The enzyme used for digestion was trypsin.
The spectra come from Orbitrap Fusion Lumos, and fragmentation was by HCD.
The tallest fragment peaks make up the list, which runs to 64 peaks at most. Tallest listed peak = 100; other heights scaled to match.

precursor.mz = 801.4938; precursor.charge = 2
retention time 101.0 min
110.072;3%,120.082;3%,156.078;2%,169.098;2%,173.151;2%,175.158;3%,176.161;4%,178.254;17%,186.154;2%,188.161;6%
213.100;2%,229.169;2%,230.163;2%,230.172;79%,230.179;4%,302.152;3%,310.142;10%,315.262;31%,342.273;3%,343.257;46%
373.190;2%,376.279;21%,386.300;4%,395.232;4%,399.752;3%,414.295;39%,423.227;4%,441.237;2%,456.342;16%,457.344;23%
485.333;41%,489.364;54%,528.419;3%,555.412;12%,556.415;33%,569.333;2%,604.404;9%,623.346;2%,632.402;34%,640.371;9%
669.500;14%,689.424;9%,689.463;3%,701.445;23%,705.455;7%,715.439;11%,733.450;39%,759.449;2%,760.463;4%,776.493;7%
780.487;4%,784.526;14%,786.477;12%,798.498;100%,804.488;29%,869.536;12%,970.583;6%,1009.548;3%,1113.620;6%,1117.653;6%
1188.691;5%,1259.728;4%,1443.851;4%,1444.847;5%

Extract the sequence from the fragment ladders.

The 2+ precursor ion, m/z 801.4938, has neutral mass 1600.973 Da.

y ladder, starting at 19.018 for water plus a proton, read from the C-terminus:
y1 376.279: +357.261 = K(+229.16)
y2 489.364: +113.085 = L/I
y4 701.445: +212.081 = perhaps D + P (order unknown)
y5 798.498: +97.053 = P
y6 869.536: +71.038 = A
y7 970.583: +101.047 = T
y8 1117.653: +147.070 = F
y9 1188.691: +71.038 = A
y10 1259.728: +71.037 = A
The last y ion falls 342.25 short of MH+, which corresponds to L/I with the terminal +229.16

b ions: N-terminus first, starting mass one proton (1.007):
b1 343.257: +342.250 = L/I with the terminal +229.16
b2 414.295: +71.038 = A
b3 485.333: +71.038 = A
b4 632.402: +147.069 = F
b5 733.450: +101.048 = T
b6 804.488: +71.038 = A
b(n) 1113.620: +309.132 = an unassigned stretch
The whole peptide (MH+ - H2O) lies 470.35 above the last b ion, matching perhaps K(+229.16) + L/I (order unknown)

Result: (tmt)-LAAFTAP[gap 212.081]LK(tmt), incomplete where a mass is shown. Each L may be isoleucine.

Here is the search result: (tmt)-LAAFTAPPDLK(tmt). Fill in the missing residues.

PD weighs 212.080, for the gap of 212.081.
Peptide mass: 1600.959 Da (calculated).

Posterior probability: 0.99
Fragment assignments: {"y5": 798.498, "intact tag": 230.172, "y2": 489.364, "b1": 343.257, "b3": 485.333, "b2": 414.295, "b5": 733.450, "b4": 632.402, "a1": 315.262, "b6": 804.488, "y4": 701.445, "y1": 376.279, "b6-H2O": 786.477, "y6": 869.536, "b5-H2O": 715.439, "internal PPD": 310.142, "a4": 604.404, "a5": 705.455, "a6": 776.493, "y7": 970.583, "y8": 1117.653, "b9": 1113.620, "y9": 1188.691, "y5-H2O": 780.487, "a2": 386.300, "y10": 1259.728, "internal PPDL": 423.227, "immonium F": 120.082, "y5²⁺": 399.752, "internal AP": 169.098}